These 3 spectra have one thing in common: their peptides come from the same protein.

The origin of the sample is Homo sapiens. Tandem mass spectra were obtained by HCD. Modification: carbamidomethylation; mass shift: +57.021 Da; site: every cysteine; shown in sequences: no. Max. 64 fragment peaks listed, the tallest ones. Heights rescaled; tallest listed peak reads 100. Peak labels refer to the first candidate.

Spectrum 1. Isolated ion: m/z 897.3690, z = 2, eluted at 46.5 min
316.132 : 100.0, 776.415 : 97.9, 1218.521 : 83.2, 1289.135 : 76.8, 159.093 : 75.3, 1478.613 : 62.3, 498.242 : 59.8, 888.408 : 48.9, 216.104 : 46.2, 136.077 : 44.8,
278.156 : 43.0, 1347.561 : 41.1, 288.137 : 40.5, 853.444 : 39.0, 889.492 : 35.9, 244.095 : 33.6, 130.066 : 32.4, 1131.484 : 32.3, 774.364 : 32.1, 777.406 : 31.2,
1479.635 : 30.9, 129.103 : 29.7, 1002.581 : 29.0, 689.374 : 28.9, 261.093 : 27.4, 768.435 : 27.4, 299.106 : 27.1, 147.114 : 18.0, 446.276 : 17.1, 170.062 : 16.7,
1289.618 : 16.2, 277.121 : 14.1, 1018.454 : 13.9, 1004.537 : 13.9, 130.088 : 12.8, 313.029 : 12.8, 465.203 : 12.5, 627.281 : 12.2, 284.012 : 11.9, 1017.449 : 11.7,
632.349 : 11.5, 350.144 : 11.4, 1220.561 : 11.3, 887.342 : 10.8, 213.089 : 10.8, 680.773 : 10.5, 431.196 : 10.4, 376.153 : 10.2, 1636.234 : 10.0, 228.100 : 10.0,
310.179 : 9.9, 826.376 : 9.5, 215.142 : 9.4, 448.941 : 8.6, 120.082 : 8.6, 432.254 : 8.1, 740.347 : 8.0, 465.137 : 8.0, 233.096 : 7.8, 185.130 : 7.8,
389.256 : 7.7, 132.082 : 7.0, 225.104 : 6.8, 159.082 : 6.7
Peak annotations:
120.082  imm F
129.103  y1-H2O
130.088  y1-NH3
136.077  imm Y
147.114  y1
159.093  imm W
233.096  internal EM-CO
244.095  internal NE
261.093  internal EM
277.121  internal FE
278.156  y2
288.137  a2
316.132  b2
498.242  y4
627.281  y5
774.364  y6
888.408  y7
1017.449  y8
1018.454  y8 M+1
1131.484  y9
1218.521  y10
1347.561  y11
1478.613  y12
Top hit: WEMESNENFEGYMK
Confidence: confident, 99%

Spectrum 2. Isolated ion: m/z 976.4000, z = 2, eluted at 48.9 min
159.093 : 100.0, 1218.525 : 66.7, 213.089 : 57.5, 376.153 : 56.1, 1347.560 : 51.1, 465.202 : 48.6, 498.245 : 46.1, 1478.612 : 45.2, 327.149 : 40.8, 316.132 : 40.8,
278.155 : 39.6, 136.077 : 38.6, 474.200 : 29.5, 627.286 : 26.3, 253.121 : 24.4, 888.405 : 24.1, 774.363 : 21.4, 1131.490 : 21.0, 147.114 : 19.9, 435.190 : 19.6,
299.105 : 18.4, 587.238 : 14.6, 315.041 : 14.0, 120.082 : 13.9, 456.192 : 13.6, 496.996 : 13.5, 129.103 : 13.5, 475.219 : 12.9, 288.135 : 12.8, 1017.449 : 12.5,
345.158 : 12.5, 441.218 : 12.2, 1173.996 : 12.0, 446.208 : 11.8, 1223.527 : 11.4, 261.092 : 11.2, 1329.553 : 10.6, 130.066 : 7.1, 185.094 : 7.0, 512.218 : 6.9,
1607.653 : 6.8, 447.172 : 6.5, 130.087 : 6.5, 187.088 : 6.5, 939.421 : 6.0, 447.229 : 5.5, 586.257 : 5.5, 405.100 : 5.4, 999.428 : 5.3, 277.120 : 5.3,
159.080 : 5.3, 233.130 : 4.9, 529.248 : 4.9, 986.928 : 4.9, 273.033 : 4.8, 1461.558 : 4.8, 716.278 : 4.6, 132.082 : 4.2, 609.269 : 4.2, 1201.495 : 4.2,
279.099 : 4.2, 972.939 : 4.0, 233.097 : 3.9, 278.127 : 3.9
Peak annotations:
120.082  imm F
129.103  y1-H2O
130.087  y1-NH3
136.077  imm Y
147.114  y1
159.080  b2
159.093  imm W
233.097  internal EM-CO
261.092  internal EM
277.120  internal FE
278.155  y2
288.135  internal TW
316.132  internal WE
327.149  b3-H2O
345.158  b3
441.218  y3
446.208  a4
447.172  internal WEM
456.192  b4-H2O
474.200  b4
498.245  y4
587.238  b5-H2O
609.269  y5-H2O
627.286  y5
716.278  b6-H2O
774.363  y6
888.405  y7
999.428  y8-H2O
1017.449  y8
1131.490  y9
1201.495  y10-NH3
1218.525  y10
1329.553  y11-H2O
1347.560  y11
1461.558  y12-NH3
1478.612  y12
1607.653  y13
Top hit: GTWEMESNENFEGYMK
Confidence: confident, 99%

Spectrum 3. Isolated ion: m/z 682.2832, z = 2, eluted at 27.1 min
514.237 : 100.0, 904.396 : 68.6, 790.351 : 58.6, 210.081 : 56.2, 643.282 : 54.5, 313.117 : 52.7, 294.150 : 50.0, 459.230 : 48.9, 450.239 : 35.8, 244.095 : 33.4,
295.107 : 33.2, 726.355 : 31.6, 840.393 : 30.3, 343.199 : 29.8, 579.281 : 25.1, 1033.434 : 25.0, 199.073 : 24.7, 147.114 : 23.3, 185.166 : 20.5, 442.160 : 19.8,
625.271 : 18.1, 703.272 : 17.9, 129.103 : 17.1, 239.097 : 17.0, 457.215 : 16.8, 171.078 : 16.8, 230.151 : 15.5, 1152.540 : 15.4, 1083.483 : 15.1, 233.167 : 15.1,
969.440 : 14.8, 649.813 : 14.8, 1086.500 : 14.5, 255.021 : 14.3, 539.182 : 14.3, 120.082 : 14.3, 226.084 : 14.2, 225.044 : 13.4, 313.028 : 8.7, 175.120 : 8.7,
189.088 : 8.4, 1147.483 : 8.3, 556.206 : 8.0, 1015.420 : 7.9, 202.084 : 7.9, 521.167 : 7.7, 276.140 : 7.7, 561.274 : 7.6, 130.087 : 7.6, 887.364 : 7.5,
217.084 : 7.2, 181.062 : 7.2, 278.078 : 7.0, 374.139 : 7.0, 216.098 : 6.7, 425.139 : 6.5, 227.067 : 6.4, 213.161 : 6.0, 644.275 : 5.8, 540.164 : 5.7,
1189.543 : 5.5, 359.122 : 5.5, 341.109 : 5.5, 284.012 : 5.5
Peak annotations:
120.082  imm F
129.103  y1-H2O
130.087  y1-NH3
147.114  y1
189.088  a2
199.073  b2-H2O
202.084  internal SN
216.098  internal NE-CO
217.084  b2
226.084  internal NE-H2O
230.151  y2-CH4SO
244.095  internal NE
276.140  y2-H2O
294.150  y2
313.117  b3-H2O
442.160  b4-H2O
450.239  y4-CH4SO
457.215  y3
514.237  y4
556.206  b5-H2O
579.281  y5-CH4SO
625.271  y5-H2O
643.282  y5
703.272  b6-H2O
726.355  y6-CH4SO
790.351  y6
840.393  y7-CH4SO
887.364  y7-NH3
904.396  y7
969.440  y8-CH4SO
1015.420  y8-H2O
1033.434  y8
1083.483  y9-CH4SO
1147.483  y9
Top hit: ESNENFEGYM[Oxidation]K
Confidence: confident, 99%

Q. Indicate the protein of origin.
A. Retinol-binding protein 2 (RBP2, P50120).

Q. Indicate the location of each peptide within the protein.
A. GTWEMESNENFEGYMK (7-22), WEMESNENFEGYMK (9-22), ESNENFEGYMK (12-22).

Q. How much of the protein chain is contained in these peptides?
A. covered=16; length=134 residues; coverage=12%